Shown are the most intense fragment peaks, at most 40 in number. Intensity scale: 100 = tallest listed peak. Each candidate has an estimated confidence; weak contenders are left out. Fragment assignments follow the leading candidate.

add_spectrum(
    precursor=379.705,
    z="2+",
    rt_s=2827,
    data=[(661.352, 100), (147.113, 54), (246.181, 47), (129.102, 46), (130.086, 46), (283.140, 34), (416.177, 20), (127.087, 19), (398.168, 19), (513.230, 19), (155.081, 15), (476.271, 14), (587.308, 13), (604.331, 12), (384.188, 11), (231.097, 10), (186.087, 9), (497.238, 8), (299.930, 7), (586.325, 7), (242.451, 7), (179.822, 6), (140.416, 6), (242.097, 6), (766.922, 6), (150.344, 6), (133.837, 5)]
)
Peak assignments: y1 (147.113), y2 (246.181), y4 (476.271), y5 (604.331), y6 (661.352), b2 (155.081), b3 (283.140), b4 (384.188), b5 (513.230), y1-H2O (129.102), y1-NH3 (130.086), y5-H2O (586.325), y5-NH3 (587.308), a2 (127.087), internal GQ (186.087), internal TE (231.097), internal GQTE (416.177)
Top hit: PGQTEVK
Conf.: high, 99%
PTMs: none | Elemental formula: C32H55N9O12 | Monoisotopic mass: 757.3970 Da | Bonds covered: 6 of 6 | Measured neutral mass: 757.395 Da | Peptide ends: one end was not made by the enzyme | Order not shown by the fragments: none

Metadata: The protease used was trypsin. The fragmentation method was HCD, and the measurements were made on Orbitrap Exploris 480.